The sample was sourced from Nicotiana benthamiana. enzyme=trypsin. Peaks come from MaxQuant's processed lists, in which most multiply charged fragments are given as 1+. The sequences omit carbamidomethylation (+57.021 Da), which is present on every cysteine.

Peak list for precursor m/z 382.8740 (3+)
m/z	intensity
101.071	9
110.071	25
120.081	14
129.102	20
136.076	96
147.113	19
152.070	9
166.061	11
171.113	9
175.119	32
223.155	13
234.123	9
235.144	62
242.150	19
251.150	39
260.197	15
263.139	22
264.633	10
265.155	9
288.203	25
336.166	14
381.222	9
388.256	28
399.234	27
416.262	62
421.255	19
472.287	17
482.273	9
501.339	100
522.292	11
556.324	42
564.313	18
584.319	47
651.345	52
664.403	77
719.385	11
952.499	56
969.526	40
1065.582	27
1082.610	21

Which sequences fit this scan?
LHLGYM[Oxidation]QIR
Est. probability: 99%
Runners-up: none found

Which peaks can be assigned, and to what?
y1 175.12, y2 288.20, y3 416.26, b2 251.15, b4 421.26, b5 584.32, y3-NH3 399.23, y6-CH4SO 719.39, y8-CH4SO 969.53, a2 223.16, a5 556.32, Q immonium 101.07, H immonium 110.07, Y immonium 136.08

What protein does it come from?
RNA-binding protein Luc7-like 2 isoform X1 (LOC104233701, A0A1U7X6Y9, Nicotiana sylvestris), residues 296 to 304; it is shared, with other genes numbering 1.

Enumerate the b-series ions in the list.
b2, b4 and b5.

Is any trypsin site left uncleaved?
No missed sites.